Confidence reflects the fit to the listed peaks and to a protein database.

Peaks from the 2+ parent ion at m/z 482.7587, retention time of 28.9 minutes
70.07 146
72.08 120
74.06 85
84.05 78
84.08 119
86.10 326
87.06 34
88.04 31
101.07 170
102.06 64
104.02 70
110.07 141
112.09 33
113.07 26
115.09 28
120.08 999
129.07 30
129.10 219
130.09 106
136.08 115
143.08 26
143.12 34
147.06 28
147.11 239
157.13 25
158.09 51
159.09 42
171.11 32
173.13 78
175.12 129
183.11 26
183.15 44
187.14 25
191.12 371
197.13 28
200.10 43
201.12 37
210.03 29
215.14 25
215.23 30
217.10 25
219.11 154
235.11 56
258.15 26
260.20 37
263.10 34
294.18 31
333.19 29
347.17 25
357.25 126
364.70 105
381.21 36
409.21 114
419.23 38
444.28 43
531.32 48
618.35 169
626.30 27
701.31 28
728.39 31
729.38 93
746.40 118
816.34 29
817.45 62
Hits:
1. FAQSSSPIK [very strong, 99%]
PTMs: none
Calculated monoisotopic mass: 963.5025 Da
Precursor mass error: +0.3 ppm
Explained intensity: 65%
Bonds covered: 7 of 8
From protein: Thiazole synthase (thiG, D1J777)
Organism: Ectocarpus siliculosus
Stretches of unproven order: F1-A2
Marked peaks: 147.11 y1, 260.20 y2, 357.25 y3, 444.28 y4, 531.32 y5, 618.35 y6, 746.40 y7, 219.11 b2, 347.17 b3, 129.10 y1-H2O, 130.09 y1-NH3, 728.39 y7-H2O, 729.38 y7-NH3, 364.70 y7-H2O(2+), 191.12 a2, 200.10 int(AQ), 70.07 imm(P), 84.05 imm(Q-NH3), 84.08 imm(K-NH3), 86.10 imm(L/I), 101.07 imm(Q), 120.08 imm(F)

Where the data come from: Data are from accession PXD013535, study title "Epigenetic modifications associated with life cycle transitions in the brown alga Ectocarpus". Origin (species): Ectocarpus siliculosus. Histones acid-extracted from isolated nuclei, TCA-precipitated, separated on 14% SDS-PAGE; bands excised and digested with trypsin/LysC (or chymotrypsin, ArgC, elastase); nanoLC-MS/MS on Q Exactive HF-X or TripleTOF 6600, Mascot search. Recorded for this sample: strain: Ec32; material: histones from isolated nuclei; extract: acid-extracted histones, SDS-PAGE gel band, protease digest. Digestion: trypsin. Tandem mass spectra were obtained on Q Exactive HF-X by means of HCD fragmentation.